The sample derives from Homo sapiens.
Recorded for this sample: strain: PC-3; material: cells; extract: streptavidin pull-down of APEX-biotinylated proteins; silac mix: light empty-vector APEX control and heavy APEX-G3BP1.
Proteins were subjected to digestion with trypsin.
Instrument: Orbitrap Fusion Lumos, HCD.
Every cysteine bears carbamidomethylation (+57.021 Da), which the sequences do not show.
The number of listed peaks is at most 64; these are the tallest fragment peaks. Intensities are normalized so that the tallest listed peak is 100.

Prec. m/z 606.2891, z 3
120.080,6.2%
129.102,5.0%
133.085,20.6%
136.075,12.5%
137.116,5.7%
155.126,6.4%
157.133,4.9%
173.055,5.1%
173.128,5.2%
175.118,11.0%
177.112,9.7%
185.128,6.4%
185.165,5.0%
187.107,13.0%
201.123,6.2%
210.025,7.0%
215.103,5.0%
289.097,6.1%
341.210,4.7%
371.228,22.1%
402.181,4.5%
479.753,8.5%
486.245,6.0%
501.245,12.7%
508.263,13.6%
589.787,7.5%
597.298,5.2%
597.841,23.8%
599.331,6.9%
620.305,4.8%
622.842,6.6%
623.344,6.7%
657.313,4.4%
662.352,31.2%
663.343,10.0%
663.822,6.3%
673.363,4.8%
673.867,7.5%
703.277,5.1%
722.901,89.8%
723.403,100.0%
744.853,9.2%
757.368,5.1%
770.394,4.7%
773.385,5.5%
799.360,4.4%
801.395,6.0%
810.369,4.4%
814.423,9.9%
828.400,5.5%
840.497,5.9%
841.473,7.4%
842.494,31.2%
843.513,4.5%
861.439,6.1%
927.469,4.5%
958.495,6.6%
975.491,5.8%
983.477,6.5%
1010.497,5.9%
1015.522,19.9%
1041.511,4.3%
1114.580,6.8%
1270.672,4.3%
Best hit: GDECQLVGPAQPSHWK[+8.0142]
Reliability: 99%
Modified residues: a heavy SILAC label on K16 | Theoretical neutral mass: 1815.8454 Da | Error: +0.1 ppm | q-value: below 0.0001 | Source protein: Plectin (PLEC, Q15149) | Observed mass: 1815.845 Da
Peak labels: y1-H2O 137.116 | y1 155.126 | b2 173.055 | y2 341.210 | y8²⁺ 479.753 | y9²⁺ 508.263 | y5 662.352 | b6 703.277 | y6-NH3 773.385 | y7 861.439 | y8 958.495 | y9 1015.522 | y10 1114.580